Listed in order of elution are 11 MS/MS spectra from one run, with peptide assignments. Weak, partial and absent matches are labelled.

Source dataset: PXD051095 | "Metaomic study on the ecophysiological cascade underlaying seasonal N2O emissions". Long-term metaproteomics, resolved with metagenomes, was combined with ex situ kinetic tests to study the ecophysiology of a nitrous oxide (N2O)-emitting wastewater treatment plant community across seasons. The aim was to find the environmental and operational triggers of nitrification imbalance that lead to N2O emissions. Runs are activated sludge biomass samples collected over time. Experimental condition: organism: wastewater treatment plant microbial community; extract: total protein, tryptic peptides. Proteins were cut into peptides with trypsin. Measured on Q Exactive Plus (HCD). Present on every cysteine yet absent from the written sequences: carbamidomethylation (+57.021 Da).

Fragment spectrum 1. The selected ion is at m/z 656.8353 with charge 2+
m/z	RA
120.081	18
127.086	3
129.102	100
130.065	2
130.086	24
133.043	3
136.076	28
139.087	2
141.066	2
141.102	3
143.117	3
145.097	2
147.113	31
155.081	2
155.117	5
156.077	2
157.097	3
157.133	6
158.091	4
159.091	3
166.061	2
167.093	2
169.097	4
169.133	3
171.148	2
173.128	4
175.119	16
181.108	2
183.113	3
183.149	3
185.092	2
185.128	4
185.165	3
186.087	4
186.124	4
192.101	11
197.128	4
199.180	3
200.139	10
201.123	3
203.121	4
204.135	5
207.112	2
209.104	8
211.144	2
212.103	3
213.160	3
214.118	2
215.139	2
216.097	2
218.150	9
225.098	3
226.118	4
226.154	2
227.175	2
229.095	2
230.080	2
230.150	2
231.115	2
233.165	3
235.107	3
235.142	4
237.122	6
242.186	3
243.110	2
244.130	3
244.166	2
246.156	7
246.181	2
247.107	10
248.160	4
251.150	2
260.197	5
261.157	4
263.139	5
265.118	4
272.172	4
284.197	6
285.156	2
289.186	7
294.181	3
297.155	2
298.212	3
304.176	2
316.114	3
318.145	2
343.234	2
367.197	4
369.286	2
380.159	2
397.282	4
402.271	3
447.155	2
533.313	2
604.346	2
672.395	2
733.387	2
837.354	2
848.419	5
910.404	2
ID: YTAKDEAMLAAK via the M+1 peak [secure, 99%]
Theoretical neutral mass: 1310.6540 Da
Bonds covered: 9 of 11
Assigned peaks: 129.102 is y1-H2O, 130.086 is y1-NH3, 136.076 is immonium Y, 147.113 is y1, 200.139 is y2-H2O, 201.123 is y2-NH3, 218.150 is y2, 237.122 is a2, 247.107 is b2-H2O, 265.118 is b2, 289.186 is y3, 316.114 is internal DEA, 318.145 is b3-H2O, 367.197 is y7^2, 402.271 is y4, 447.155 is internal DEAM, 533.313 is y5, 604.346 is y6, 733.387 is y7, 848.419 is y8, 910.404 is b8

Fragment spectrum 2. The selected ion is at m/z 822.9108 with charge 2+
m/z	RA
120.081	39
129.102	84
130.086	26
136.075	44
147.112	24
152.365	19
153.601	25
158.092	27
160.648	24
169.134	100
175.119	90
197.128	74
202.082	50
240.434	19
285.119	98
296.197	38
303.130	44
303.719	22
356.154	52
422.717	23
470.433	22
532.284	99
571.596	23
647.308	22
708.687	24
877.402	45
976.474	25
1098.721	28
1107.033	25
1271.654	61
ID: SNTAPVVVTEN(deam)GAQTR [secure, 99%]
Theoretical neutral mass: 1643.8115 Da
Bonds covered: 8 of 15
Assigned peaks: 158.092 is y1-NH3, 169.134 is internal PV-CO, 175.119 is y1, 197.128 is internal PV, 202.082 is b2, 285.119 is b3-H2O, 296.197 is internal PVV, 303.130 is b3, 356.154 is b4-H2O, 532.284 is y5, 647.308 is y6, 877.402 is y8, 976.474 is y9, 1271.654 is y12

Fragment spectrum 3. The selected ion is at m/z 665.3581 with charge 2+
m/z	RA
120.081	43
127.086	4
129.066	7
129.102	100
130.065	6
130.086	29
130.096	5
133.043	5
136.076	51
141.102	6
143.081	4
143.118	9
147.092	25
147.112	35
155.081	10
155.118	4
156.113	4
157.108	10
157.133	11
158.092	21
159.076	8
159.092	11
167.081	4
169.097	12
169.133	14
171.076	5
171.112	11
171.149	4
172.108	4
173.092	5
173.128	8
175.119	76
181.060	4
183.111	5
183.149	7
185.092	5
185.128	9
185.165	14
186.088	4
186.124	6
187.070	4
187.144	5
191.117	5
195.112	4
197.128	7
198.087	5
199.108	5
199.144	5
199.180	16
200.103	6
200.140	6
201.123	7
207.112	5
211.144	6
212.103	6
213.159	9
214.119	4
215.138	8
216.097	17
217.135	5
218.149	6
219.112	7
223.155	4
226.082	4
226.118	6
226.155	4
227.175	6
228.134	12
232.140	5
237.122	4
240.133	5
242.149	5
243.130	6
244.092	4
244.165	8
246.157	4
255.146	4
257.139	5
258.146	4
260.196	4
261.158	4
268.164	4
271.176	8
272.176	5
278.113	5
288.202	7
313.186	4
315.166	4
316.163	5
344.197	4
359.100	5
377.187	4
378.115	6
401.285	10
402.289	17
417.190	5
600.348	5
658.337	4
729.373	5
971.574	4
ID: RMEIQAPGITGR via the M+1 peak [uncertain, 55%]
Assigned peaks: 157.108 is y1-H2O, 158.092 is y1-NH3, 175.119 is y1, 232.140 is y2, 316.163 is y3-NH3, 417.190 is b3, 600.348 is y6, 658.337 is b5, 729.373 is b6

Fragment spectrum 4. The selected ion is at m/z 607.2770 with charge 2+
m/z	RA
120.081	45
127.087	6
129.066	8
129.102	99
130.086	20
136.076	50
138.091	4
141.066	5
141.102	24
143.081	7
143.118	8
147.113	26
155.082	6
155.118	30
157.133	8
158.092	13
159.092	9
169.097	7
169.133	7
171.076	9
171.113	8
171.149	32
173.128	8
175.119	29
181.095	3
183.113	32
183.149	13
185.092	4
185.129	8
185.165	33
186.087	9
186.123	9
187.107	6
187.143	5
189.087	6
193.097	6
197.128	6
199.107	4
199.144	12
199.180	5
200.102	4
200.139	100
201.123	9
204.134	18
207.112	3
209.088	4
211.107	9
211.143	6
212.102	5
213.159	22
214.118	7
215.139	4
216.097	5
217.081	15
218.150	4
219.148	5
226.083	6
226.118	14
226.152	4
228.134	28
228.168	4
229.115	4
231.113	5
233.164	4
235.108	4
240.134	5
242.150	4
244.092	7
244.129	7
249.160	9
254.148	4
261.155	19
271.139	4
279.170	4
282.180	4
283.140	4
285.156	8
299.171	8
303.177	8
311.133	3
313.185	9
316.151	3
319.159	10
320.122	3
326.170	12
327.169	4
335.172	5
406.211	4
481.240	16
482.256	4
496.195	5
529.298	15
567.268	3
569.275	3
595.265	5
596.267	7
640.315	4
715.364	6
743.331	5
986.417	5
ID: TDVEQAYAMGK via the M+1 peak [uncertain, 50%]; else TDVEQ(deam)AYAMGK [uncertain, 40%]
Assigned peaks under the best match: 129.102 is y1-H2O, 130.086 is y1-NH3, 136.076 is immonium Y, 147.113 is y1, 186.123 is y2-H2O, 187.107 is y2-NH3, 189.087 is a2, 204.134 is y2, 217.081 is b2, 316.151 is b3, 335.172 is y3, 406.211 is y4, 569.275 is y5, 640.315 is y6

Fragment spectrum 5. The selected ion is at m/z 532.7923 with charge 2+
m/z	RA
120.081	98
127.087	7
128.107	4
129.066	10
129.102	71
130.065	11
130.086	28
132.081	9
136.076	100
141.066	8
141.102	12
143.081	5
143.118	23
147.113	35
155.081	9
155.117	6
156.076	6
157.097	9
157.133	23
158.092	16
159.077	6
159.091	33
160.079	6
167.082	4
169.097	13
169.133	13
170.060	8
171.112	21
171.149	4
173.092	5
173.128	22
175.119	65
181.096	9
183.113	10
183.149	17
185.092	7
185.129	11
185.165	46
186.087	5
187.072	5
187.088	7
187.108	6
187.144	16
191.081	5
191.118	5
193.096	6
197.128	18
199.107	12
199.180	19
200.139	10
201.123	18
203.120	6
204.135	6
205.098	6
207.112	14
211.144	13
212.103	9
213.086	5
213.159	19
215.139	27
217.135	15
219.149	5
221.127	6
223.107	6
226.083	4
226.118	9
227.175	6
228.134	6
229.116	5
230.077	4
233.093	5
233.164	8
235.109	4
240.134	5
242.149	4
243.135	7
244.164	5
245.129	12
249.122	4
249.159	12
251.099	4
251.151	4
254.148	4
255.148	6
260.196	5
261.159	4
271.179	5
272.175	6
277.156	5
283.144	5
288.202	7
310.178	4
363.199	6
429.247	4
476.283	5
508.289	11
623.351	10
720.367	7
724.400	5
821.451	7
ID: ELPTFISTR via the M+1 peak [favoured, 80%]
Assigned peaks: 120.081 is immonium F, 158.092 is y1-NH3, 175.119 is y1, 215.139 is a2, 243.135 is b2, 363.199 is y3, 476.283 is y4, 623.351 is y5, 724.400 is y6, 821.451 is y7

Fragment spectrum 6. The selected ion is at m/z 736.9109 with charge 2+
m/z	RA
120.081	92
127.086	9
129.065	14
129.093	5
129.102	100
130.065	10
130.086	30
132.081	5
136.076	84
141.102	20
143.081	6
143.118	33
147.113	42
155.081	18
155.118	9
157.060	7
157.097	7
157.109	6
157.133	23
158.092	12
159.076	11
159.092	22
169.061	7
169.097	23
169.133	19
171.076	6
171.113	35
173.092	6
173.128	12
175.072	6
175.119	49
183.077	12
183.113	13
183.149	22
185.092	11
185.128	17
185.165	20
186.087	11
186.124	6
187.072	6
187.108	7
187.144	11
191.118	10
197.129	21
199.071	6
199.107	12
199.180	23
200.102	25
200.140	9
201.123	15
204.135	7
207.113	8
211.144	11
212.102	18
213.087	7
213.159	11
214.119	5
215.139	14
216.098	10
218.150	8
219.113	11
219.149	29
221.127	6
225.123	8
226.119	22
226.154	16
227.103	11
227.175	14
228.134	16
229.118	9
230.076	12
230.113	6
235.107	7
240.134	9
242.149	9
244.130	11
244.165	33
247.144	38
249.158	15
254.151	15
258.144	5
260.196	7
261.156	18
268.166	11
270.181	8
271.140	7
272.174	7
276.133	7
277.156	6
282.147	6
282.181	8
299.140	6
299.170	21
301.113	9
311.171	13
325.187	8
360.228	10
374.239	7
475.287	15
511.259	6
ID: VAQASLDAAGITLNK via the M+1 peak [uncertain, 60%]
Assigned peaks: 129.102 is y1-H2O, 130.086 is y1-NH3, 143.118 is a2, 147.113 is y1, 171.113 is b2, 244.130 is y2-NH3, 261.156 is y2, 282.147 is b3-NH3, 299.170 is b3, 374.239 is y3, 475.287 is y4

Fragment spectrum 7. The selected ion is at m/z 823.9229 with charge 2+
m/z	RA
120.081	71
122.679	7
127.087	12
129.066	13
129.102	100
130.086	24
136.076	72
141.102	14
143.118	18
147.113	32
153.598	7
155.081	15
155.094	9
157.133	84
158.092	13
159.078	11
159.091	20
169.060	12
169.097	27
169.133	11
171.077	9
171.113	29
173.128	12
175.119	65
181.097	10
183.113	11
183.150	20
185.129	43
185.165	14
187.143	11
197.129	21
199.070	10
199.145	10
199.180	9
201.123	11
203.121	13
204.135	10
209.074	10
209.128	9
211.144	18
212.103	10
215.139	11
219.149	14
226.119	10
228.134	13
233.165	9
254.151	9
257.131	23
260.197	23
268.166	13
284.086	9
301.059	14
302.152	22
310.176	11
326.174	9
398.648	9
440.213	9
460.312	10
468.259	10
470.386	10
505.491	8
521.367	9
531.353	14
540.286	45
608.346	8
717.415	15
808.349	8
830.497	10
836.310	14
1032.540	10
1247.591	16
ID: ALEGDQSDIGEASILK via the M+1 peak [secure, 99%]
Theoretical neutral mass: 1644.8206 Da
Bonds covered: 7 of 15
Assigned peaks: 129.102 is y1-H2O, 130.086 is y1-NH3, 147.113 is y1, 157.133 is a2, 185.129 is b2, 260.197 is y2, 460.312 is y4, 531.353 is y5, 717.415 is y7, 830.497 is y8

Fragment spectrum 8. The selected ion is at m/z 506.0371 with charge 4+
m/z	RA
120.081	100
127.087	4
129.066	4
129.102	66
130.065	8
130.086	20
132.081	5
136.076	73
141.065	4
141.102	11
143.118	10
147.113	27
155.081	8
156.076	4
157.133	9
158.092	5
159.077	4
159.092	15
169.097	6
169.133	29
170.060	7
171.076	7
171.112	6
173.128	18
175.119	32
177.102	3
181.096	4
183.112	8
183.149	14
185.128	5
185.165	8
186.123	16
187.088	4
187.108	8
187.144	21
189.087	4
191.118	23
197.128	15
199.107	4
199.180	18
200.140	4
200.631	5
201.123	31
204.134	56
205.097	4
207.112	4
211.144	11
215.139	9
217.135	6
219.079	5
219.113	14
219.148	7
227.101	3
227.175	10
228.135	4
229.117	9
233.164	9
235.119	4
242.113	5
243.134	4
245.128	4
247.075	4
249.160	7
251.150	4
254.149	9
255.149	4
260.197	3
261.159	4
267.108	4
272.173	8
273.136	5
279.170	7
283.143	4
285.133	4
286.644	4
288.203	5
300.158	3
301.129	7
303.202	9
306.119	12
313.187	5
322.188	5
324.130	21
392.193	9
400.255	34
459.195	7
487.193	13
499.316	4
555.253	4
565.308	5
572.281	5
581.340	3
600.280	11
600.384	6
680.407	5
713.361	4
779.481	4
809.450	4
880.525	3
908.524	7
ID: GEHYLLEVDRPLVVPVGK via the M+1 peak [secure, 99%]
Theoretical neutral mass: 2019.1153 Da
Bonds covered: 8 of 17
Assigned peaks: 129.102 is y1-H2O, 130.086 is y1-NH3, 136.076 is immonium Y, 147.113 is y1, 159.077 is a2, 186.123 is y2-H2O, 187.108 is y2-NH3, 200.631 is y4^2, 204.134 is y2, 254.149 is internal PVG, 303.202 is y3, 306.119 is b3-H2O, 324.130 is b3, 400.255 is y4, 459.195 is a4, 487.193 is b4, 572.281 is a5, 600.280 is b5, 713.361 is b6, 908.524 is y16-H2O^2

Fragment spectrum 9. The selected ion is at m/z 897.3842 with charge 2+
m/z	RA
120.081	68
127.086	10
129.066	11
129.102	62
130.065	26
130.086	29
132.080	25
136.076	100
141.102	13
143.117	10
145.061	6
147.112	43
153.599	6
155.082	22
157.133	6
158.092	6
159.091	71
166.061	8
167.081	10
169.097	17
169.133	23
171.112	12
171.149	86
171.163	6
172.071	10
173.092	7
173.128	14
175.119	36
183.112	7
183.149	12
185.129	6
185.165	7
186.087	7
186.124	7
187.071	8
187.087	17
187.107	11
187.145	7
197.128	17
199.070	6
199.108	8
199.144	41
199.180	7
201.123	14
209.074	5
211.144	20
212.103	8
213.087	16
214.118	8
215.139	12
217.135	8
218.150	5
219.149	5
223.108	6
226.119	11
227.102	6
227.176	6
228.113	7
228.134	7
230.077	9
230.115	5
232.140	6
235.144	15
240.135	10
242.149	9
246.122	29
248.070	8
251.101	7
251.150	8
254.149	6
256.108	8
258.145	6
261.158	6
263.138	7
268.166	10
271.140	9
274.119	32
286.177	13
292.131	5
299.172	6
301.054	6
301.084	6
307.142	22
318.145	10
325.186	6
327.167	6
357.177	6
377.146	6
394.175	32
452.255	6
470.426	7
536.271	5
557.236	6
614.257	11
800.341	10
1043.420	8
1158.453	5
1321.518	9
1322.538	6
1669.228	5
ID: VVSWYDNEWGYSCK via the M+1 peak [secure, 99%]
Theoretical neutral mass: 1791.7563 Da
Bonds covered: 11 of 13
Assigned peaks: 129.102 is y1-H2O, 130.086 is y1-NH3, 136.076 is immonium Y, 147.112 is y1, 159.091 is immonium W, 171.149 is a2, 199.144 is b2, 268.166 is b3-H2O, 286.177 is b3, 307.142 is y2, 377.146 is y3-NH3, 394.175 is y3, 557.236 is y4, 614.257 is y5, 800.341 is y6, 1043.420 is y8, 1158.453 is y9, 1321.518 is y10

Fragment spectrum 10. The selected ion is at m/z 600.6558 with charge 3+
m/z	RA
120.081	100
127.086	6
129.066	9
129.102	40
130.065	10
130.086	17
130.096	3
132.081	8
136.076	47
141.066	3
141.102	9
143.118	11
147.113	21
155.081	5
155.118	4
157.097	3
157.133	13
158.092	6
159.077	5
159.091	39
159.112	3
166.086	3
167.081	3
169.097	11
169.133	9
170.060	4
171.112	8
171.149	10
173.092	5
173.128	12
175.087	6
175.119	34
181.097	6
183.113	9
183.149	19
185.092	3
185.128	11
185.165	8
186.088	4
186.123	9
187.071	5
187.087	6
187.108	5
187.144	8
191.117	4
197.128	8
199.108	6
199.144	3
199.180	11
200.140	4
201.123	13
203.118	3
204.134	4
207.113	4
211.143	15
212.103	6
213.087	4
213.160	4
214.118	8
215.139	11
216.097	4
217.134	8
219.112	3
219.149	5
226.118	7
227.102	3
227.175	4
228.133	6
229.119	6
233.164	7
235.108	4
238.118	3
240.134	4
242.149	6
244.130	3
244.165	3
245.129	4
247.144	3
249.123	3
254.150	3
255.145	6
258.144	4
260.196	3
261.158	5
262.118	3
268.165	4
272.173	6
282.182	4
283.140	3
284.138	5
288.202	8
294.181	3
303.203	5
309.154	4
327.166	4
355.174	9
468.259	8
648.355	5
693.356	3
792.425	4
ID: LPWAPTQVNVENFGVK via the M+1 peak [uncertain, 55%]
Assigned peaks: 120.081 is immonium F, 129.102 is y1-H2O, 130.086 is y1-NH3, 147.113 is y1, 159.091 is immonium W, 183.149 is a2, 211.143 is b2, 303.203 is y3, 309.154 is internal PTQ-H2O, 327.166 is internal PTQ, 355.174 is internal PWA, 468.259 is b4, 648.355 is b6-H2O, 693.356 is y6, 792.425 is y7

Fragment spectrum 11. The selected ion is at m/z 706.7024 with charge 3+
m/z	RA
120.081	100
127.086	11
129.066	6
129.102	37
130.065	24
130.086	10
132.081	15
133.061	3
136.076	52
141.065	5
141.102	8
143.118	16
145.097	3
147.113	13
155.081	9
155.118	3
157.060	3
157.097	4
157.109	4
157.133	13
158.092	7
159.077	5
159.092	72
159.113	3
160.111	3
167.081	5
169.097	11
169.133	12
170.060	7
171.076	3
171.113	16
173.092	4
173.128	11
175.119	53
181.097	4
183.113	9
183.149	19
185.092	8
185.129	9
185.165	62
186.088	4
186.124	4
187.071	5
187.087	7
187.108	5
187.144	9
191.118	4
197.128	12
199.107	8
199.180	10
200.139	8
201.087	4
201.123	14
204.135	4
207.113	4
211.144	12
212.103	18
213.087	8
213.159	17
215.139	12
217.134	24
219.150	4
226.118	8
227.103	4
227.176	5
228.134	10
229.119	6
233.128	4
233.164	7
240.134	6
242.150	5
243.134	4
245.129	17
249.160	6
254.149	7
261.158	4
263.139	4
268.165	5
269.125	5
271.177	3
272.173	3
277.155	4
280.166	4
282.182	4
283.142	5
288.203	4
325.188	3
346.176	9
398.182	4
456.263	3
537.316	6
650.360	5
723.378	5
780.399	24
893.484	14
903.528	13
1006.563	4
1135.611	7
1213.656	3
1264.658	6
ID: IVWGPNWEEILGGEFSKR via the M+1 peak [secure, 98%]
Theoretical neutral mass: 2116.0742 Da
Bonds covered: 10 of 17
Assigned peaks: 120.081 is immonium F, 157.109 is y1-H2O, 158.092 is y1-NH3, 159.092 is immonium W, 175.119 is y1, 185.165 is a2, 213.159 is b2, 228.134 is internal LGG, 269.125 is internal GPN, 398.182 is internal PNW, 456.263 is b4, 537.316 is y4, 723.378 is y6, 780.399 is y7, 893.484 is y8, 1006.563 is y9, 1135.611 is y10, 1264.658 is y11